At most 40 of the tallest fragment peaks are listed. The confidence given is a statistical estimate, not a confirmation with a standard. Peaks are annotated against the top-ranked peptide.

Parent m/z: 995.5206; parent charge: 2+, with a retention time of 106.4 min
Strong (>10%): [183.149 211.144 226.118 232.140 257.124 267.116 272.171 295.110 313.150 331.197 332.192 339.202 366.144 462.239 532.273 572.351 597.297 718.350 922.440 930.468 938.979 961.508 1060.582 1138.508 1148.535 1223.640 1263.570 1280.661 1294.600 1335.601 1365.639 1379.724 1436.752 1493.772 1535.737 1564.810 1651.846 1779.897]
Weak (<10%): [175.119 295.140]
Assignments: 175.119 y1 +R, 232.140 y2 +G, 572.351 y5 +NLI, 961.508 y8 +PYE, 1060.582 y9 +V, 1223.640 y10 +Y, 1280.661 y11 +G, 1379.724 y12 +V, 1436.752 y13 +G, 1493.772 y14 +G, 1564.810 y15 +A, 1651.846 y16 +S, 1779.897 y17 +Q, 938.979 y18^2 +P, 211.144 b2 +LP, 339.202 b3 +Q, 930.468 b10, 183.149 a2, 226.118 internal PQ, 295.140 internal PQS-H2O, 313.150 internal PQS
Proposed peptide: LPQSAGGVGYVPYENLIGR
Estimated probability: 0.99
Mods: none
Formula: C90H140N24O27
Calculated mass: 1989.0320 Da
Error: -2.7 ppm
Explained intensity: 58%
Cleavages seen: 14 of 18
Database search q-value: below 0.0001
From protein: Signal peptidase I (lepB, Q5LNK4)
Organism: Ruegeria pomeroyi
Residues whose order the peaks leave open: P12-E14, N15-I17
Probable co-eluting peptide: MYAASMADPEGFWAEQGK, 2+, precursor 994.93. Ions: 295.110 b2, 332.192 y3, 532.273 y5, 718.350 y6, 922.440 y8, 1148.535 y10, 1263.570 y11

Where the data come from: Species in the dataset: Alteromonas macleodii and Ruegeria pomeroyi DSS-3. The sample: strain: DSS-3; material: cells; medium: acetate. Digestion was done with trypsin. Mass spectrometer: Orbitrap Fusion.